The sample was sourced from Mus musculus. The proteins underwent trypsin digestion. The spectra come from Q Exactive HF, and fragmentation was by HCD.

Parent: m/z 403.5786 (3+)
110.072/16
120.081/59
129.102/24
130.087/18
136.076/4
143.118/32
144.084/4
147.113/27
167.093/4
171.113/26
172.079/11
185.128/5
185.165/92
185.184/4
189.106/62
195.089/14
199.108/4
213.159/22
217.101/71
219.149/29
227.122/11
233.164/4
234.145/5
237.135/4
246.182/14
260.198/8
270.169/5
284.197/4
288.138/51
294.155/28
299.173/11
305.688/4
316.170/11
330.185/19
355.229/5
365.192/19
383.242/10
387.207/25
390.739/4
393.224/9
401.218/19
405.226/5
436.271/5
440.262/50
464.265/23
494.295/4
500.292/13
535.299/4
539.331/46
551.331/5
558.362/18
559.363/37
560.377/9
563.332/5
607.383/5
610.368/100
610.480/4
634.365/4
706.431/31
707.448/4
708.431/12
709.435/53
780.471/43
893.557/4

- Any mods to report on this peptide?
  No, none.

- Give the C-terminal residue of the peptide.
  Lysine [K].

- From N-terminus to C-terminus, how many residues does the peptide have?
  A total of 12 residues.

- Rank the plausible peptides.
  VLCLAVAVGHVK
How sure: 0.99

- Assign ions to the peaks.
  m/z 110.072: imm H
m/z 129.102: y1-H2O
m/z 130.087: y1-NH3
m/z 143.118: int(AV-CO)
m/z 147.113: y1
m/z 167.093: int(GH-CO)
m/z 171.113: int(AV)
m/z 185.128: int(LA)
m/z 185.165: a2
m/z 189.106: int(LC-CO)
m/z 195.089: int(GH)
m/z 213.159: b2
m/z 217.101: int(LC)
m/z 237.135: int(HV)
m/z 246.182: y2
m/z 270.169: y5++
m/z 284.197: int(LAV)
m/z 288.138: int(CLA)
m/z 294.155: int(VGH)
m/z 305.688: y6++
m/z 316.170: b3
m/z 330.185: int(LCL)
m/z 365.192: int(AVGH)
m/z 383.242: y3
m/z 387.207: int(CLAV)
m/z 390.739: y8++
m/z 393.224: int(VGHV)
m/z 440.262: y4
m/z 500.292: b5
m/z 539.331: y5
m/z 610.368: y6
m/z 709.435: y7
m/z 780.471: y8
m/z 893.557: y9

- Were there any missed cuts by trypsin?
  Missed sites: 0.

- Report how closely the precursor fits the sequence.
  The calculated m/z comes out at 403.5776, for an error of +2.4 ppm.